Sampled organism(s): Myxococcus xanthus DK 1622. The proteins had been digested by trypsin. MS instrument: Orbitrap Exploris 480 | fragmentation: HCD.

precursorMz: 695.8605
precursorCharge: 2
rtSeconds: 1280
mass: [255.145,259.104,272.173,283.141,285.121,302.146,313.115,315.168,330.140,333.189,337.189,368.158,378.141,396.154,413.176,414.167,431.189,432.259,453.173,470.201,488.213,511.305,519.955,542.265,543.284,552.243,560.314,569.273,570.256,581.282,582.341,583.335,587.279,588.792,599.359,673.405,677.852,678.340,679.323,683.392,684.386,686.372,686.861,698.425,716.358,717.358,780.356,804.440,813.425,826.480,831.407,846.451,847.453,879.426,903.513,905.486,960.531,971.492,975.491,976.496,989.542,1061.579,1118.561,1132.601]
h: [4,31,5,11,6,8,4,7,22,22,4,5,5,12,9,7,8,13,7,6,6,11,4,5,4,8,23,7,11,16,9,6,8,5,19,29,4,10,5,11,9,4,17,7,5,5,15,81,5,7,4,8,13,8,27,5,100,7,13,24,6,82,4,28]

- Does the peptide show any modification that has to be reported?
  None.

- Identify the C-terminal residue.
  The residue is arginine (R).

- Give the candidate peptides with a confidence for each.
  SGNATGVMLQVGTR (confidence 0.99)

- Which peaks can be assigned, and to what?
  259.10 is b3; 302.15 is a4; 313.12 is b4-NH3; 330.14 is b4; 333.19 is y3; 413.18 is b5-H2O; 414.17 is b5-NH3; 431.19 is b5; 432.26 is y4; 470.20 is b6-H2O; 488.21 is b6; 543.28 is y5-NH3; 560.31 is y5; 569.27 is b7-H2O; 570.26 is b7-NH3; 587.28 is b7; 673.41 is y6; 686.86 is p-H2O(2+); 804.44 is y7; 831.41 is b9; 903.51 is y8; 960.53 is y9; 1061.58 is y10; 1132.60 is y11

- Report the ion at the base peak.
  The peak at m/z 960.531 belongs to y9, i.e. the last 9 residues (GVMLQVGTR), charge 1+.